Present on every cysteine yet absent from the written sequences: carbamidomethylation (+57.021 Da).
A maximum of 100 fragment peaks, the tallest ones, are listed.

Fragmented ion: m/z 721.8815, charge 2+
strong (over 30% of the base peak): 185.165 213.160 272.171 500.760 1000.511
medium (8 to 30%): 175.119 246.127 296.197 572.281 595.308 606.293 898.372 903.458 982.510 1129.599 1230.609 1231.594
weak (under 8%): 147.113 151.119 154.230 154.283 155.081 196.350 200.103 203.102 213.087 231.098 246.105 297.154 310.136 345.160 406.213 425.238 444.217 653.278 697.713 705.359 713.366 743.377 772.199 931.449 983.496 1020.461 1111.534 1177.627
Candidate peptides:
#1 IVTEPPTVAEMQK, 0.99
Modifications: none | Molecular formula: C63H107N15O21S | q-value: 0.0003 | Protein: Zinc protease (B9G79_00390, A0A1Z3N3S6) | Precursor neutral mass: 1441.748 Da | Order taken from the database: I1-V2, T3-E4, P6-T7, A9-E10, M11-Q12
Peak assignments: 1000.51 y9; 500.76 y9++; 185.17 a2; 213.16 b2; 903.46 y8; 606.29 y5; 1230.61 y11; 595.31 int(PPTVAE); 982.51 y9-H2O; 296.20 b3-H2O; 406.21 y3; 705.36 y6; 713.37 p-NH3++; 231.10 int(TE); 147.11 y1; 425.24 b4-H2O; 213.09 int(TE-H2O); 203.10 int(TE-CO)

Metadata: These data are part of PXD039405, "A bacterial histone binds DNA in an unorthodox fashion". Recorded for this sample: organism: Bdellovibrio bacteriovorus; material: cells; extract: whole cell extract; method: Q Exactive, HCD, 120 min gradient. Enzyme used for proteolysis: trypsin. Tandem mass spectra were obtained by HCD.